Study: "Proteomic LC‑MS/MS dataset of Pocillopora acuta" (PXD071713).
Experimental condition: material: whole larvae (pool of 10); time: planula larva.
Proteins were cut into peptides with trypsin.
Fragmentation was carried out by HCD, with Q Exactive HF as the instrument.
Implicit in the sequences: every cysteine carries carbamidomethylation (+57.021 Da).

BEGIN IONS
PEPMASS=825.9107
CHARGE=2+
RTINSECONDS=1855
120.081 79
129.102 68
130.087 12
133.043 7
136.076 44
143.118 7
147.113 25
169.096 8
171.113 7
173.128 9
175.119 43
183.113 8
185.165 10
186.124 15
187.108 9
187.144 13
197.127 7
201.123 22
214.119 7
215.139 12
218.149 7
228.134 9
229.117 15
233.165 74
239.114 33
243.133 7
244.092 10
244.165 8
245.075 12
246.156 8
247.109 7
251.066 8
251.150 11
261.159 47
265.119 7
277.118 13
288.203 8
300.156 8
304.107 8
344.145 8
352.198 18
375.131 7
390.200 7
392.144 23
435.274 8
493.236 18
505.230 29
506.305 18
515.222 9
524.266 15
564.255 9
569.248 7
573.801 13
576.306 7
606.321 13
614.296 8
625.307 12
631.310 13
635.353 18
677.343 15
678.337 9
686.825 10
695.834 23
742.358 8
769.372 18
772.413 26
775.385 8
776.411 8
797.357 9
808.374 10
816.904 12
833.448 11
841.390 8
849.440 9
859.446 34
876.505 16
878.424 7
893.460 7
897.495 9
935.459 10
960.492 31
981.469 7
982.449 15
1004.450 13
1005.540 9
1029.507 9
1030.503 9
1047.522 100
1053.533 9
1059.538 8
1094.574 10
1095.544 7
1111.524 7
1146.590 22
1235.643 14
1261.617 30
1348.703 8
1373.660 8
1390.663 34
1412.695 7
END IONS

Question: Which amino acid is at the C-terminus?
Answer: R (arginine).

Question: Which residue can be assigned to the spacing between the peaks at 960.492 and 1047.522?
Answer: A gap of 87.030 fits serine (S), residue mass 87.032.

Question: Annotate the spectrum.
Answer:
* 175.119 = y(1) +R
* 288.203 = y(2) +L
* 435.274 = y(3) +F
* 506.305 = y(4) +A
* 635.353 = y(5) +E
* 772.413 = y(6) +H
* 859.446 = y(7) +S
* 960.492 = y(8) +T
* 1047.522 = y(9) +S
* 524.266 = y(9)²⁺
* 1146.590 = y(10) +V
* 573.801 = y(10)²⁺
* 1261.617 = y(11) +D
* 631.310 = y(11)²⁺
* 1390.663 = y(12) +E
* 695.834 = y(12)²⁺
* 769.372 = y(13)²⁺ +F
* 261.159 = b(2) +LF
* 390.200 = b(3) +E
* 505.230 = b(4) +D
* 1029.507 = y(9)-H2O
* 1030.503 = y(9)-NH3
* 686.825 = y(12)-H2O²⁺
* 564.255 = b(10)-H2O²⁺
* 233.165 = a(2)
* 816.904 = precursor-H2O²⁺
* 169.096 = internal VS-H2O
* 187.108 = internal VS
* 245.075 = internal ED
* 277.118 = internal FE
* 344.145 = internal EDV
* 392.144 = internal FED
* 120.081 = imm(F)

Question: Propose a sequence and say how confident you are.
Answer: LFEDVSTSHEAFLR - 0.99
Further peaks fit a co-eluting peptide: YHDVVQFQCNEGYNLIGSSSR [z=3] - y(5) 493.236, b(4) 515.222, y(6) 606.321, b(5) 614.296, b(6) 742.358, y(8) 833.448, y(10) 1053.533